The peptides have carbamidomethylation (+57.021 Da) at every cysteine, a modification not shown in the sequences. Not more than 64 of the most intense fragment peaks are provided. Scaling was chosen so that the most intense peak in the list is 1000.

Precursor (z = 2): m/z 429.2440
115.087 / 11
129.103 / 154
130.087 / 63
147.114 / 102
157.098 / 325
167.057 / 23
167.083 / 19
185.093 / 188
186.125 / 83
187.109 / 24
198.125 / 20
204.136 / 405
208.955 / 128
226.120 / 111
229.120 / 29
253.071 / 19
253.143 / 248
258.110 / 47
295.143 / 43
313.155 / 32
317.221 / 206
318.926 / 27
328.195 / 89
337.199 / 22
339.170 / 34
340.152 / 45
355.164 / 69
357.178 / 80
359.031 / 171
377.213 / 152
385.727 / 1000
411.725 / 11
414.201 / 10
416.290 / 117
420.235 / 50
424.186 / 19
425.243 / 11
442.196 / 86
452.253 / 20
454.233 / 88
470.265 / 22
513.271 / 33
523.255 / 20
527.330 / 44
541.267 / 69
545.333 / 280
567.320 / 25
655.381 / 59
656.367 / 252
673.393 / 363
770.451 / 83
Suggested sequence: SPQEVIGK [99%]
Modified residues: none | Molecular formula: C37H64N10O13 | Share of listed intensity explained: 87% | Protein: Uridine 5'-monophosphate synthase (UMPS, P11172) | Protein positions: 434-441 | Organism: Homo sapiens | Precursor neutral mass: 856.473 Da | Stretches of unproven order: none
Identified fragments:
129.10  y1-H2O
130.09  y1-NH3
147.11  y1
157.10  a2
167.08  b2-H2O
185.09  b2
186.13  y2-H2O
187.11  y2-NH3
198.13  internal PQ-CO
204.14  y2
226.12  internal PQ
229.12  internal EV
258.11  internal QE
295.14  b3-H2O
313.16  b3
317.22  y3
328.20  y6-H2O^2
337.20  y6^2
339.17  internal QEV-H2O
355.16  internal PQE
357.18  internal QEV
377.21  y7-NH3^2
385.73  y7^2
414.20  a4
416.29  y4
420.24  prec-H2O^2
424.19  b4-H2O
442.20  b4
454.23  internal PQEV
470.27  internal QEVI
513.27  a5
523.26  b5-H2O
541.27  b5
545.33  y5
567.32  internal PQEVI
655.38  y6-H2O
656.37  y6-NH3
673.39  y6
770.45  y7

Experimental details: Sample: Homo sapiens. Acquired with HCD fragmentation.